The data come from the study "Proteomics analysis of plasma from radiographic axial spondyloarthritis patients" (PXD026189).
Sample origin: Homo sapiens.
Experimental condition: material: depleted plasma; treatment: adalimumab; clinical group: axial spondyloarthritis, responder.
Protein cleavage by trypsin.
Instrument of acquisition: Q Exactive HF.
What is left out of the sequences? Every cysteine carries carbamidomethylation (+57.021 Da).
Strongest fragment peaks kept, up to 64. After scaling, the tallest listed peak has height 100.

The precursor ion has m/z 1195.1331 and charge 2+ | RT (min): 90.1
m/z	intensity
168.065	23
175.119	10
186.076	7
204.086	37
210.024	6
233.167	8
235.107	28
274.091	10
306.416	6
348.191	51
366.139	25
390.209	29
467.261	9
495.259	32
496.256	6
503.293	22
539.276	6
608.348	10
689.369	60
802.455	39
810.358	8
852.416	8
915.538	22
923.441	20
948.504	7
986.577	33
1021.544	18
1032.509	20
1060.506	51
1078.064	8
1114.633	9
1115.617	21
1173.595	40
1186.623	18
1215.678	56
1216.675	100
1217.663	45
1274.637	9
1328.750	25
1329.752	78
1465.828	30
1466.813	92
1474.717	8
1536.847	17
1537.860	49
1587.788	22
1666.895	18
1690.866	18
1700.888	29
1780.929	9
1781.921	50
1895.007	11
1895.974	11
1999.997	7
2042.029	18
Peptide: AYIFIDEAHITQ(deam)ALIWLSQR 99%
Formula: C112H169N27O31 | Monoisotopic mass: 2388.2478 Da | Mass error: +1.6 ppm | Explained intensity: 72% | Source protein: Alpha-2-macroglobulin (A2M, P01023) | Protein positions: 1054-1073 | Taxon: Homo sapiens | Measured neutral mass: 2388.252 Da
Marked peaks:
* 175.119 = y1
* 235.107 = b2
* 348.191 = b3
* 390.209 = y3
* 467.261 = a4
* 495.259 = b4
* 503.293 = y4
* 608.348 = b5
* 689.369 = y5
* 802.455 = y6
* 852.416 = b7
* 915.538 = y7
* 923.441 = b8
* 986.577 = y8
* 1021.544 = y17^2
* 1032.509 = a9
* 1060.506 = b9
* 1078.064 = y18^2
* 1115.617 = y9
* 1173.595 = b10
* 1186.623 = precursor-NH3^2
* 1216.675 = y10
* 1274.637 = b11
* 1329.752 = y11
* 1466.813 = y12
* 1474.717 = b13
* 1537.860 = y13
* 1587.788 = b14
* 1666.895 = y14
* 1700.888 = b15
* 1781.921 = y15
* 1895.007 = y16